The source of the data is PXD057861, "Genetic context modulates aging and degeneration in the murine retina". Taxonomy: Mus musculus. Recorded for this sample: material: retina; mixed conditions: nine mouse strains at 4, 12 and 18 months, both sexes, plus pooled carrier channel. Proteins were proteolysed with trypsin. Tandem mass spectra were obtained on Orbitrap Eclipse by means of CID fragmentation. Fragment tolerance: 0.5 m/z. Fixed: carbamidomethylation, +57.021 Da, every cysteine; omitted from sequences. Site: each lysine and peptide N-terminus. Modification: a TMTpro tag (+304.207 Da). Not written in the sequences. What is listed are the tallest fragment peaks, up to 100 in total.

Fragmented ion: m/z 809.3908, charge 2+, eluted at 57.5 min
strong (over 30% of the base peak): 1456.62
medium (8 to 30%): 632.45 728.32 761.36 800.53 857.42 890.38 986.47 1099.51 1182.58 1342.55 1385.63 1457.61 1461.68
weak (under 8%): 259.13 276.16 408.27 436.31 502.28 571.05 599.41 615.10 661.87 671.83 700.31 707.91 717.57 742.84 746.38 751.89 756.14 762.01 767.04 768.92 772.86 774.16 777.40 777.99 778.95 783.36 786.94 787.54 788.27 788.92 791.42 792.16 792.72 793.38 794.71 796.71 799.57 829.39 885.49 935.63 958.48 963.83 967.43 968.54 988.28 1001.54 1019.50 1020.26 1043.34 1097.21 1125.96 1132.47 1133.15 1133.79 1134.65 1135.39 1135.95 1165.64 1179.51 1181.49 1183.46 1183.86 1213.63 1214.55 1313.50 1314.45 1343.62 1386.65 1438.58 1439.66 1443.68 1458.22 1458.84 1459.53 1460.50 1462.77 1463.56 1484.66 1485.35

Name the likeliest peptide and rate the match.
MYEEEINETR
Certainty: 99%
Also possible: none in contention

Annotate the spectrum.
ion	m/z
y2	276.16
a1	408.27
b1	436.31
b2	599.41
y5	632.45
b3	728.32
y6	761.36
precursor-H2O^2	800.53
a4	829.39
b4	857.42
y7	890.38
b5	986.47
y8	1019.50
b6	1099.51
y9	1182.58
y9 13C	1183.46
b7	1213.63
b7 13C	1214.55
b8	1342.55
b8 13C	1343.62
b9	1443.68

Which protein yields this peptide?
Lamin-B1 (Lmnb1, P14733), residues 212 to 221.

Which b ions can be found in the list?
b1, b2, b3, b4, b5, b6, b7, b8 and b9.

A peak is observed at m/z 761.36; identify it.
Peak m/z 761.36 -> y6: the last 6 residues (EINETR), charge 1+.

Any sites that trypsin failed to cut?
Count: 0.